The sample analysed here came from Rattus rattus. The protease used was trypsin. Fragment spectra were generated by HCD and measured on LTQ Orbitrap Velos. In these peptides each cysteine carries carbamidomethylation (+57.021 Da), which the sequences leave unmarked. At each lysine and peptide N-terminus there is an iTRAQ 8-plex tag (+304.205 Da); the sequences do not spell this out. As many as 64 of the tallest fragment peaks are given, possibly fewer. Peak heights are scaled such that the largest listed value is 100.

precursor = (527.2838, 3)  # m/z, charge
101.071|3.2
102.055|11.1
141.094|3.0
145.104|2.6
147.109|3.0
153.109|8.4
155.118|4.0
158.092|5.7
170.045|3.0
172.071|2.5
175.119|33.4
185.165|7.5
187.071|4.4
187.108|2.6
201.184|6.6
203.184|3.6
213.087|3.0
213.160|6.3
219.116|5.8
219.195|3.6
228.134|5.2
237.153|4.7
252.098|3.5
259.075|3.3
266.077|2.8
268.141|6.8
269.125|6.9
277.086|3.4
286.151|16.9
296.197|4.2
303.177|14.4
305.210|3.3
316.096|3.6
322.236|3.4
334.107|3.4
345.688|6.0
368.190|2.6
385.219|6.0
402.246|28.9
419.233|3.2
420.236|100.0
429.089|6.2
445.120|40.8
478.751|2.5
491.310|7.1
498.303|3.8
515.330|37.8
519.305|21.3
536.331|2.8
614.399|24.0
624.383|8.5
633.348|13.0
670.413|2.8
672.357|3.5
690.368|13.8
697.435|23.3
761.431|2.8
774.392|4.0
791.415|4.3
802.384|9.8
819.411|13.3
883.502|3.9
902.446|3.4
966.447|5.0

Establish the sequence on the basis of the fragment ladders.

The precursor m/z of 527.2838 at charge 3+ translates to a neutral mass of 1578.830 Da.

y series read C-terminus first; origin at water plus a proton (19.018):
y1 175.119: +156.101 = R
y2 303.177: +128.058 = Q
y3 402.246: +99.069 = V
y4 515.330: +113.084 = L/I
y5 614.399: +99.069 = V
y6 761.431: +147.032 = M(+15.99)
Remainder from the last y ion to MH+: 818.41 = an unread stretch

The b series is read from the N-terminus and starts from a proton (1.007):
b1 420.236: +419.229 = D with the terminal +304.21
b2 519.305: +99.069 = V
b3 633.348: +114.043 = N
b4 690.368: +57.020 = G
b5 819.411: +129.043 = E
b6 966.447: +147.036 = M(+15.99)

Peptide match DVNGEM[+15.9949]VLVQR; calc. mass 1578.834 Da. Note that the steps do not separate L from I.

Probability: 0.99
Fragment matches:
- 101.071: immonium Q
- 102.055: immonium E
- 158.092: y1-NH3
- 172.071: internal NG
- 175.119: y1
- 185.165: internal VL-CO
- 187.071: internal GE
- 213.160: internal VL
- 228.134: internal VQ
- 259.075: internal EM[+15.9949]-H2O
- 277.086: internal EM[+15.9949]
- 286.151: y2-NH3
- 303.177: y2
- 305.210: tag ion
- 316.096: internal GEM[+15.9949]-H2O
- 334.107: internal GEM[+15.9949]
- 385.219: y3-NH3
- 402.246: y3
- 420.236: b1
- 491.310: a2
- 498.303: y4-NH3
- 515.330: y4
- 519.305: b2
- 614.399: y5
- 633.348: b3
- 672.357: b4-H2O
- 690.368: b4
- 697.435: y6-CH4SO
- 761.431: y6
- 791.415: a5
- 802.384: b5-NH3
- 819.411: b5
- 883.502: y8-CH4SO
- 902.446: b6-CH4SO
- 966.447: b6